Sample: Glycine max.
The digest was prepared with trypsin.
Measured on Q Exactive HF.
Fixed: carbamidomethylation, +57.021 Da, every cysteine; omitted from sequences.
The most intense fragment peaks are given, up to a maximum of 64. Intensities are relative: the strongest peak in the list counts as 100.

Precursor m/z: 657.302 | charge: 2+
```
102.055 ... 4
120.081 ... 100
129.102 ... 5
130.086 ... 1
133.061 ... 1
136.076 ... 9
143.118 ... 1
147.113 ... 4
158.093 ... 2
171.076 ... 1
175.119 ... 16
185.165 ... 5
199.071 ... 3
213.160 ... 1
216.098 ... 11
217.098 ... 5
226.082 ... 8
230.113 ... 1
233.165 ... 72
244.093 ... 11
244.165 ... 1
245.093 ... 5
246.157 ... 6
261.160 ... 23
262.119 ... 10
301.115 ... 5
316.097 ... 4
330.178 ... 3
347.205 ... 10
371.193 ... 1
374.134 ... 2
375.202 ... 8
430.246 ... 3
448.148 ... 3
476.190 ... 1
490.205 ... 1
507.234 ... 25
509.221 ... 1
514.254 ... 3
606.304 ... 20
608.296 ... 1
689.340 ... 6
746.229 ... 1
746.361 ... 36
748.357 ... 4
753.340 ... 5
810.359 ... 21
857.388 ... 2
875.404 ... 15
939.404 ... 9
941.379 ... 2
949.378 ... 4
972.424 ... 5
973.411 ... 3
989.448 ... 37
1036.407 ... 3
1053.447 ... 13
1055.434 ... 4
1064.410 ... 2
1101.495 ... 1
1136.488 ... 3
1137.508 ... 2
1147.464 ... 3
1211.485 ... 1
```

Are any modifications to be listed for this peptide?
Yes. Reportable: oxidation on M6.

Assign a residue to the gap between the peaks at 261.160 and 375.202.
The gap comes to 114.042. The residue that fits is asparagine (N), residue mass 114.043.

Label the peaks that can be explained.
175.119 y1; 246.157 y2; 347.205 y3; 507.234 y4; 606.304 y5; 753.340 y6; 810.359 y7; 939.404 y8; 1053.447 y9; 261.160 b2; 375.202 b3; 158.093 y1-NH3; 330.178 y3-NH3; 490.205 y4-NH3; 689.340 y6-CH4SO; 746.361 y7-CH4SO; 875.404 y8-CH4SO; 989.448 y9-CH4SO; 233.165 a2; 216.098 internal NE-CO; 226.082 internal NE-H2O; 244.093 internal NE; 262.119 internal FN; 301.115 internal NEG; 448.148 internal NEGM(+15.99); 102.055 imm E; 120.081 imm F

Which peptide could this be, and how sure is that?
LFNEGM(+15.99)VCTAR
Match probability: 99%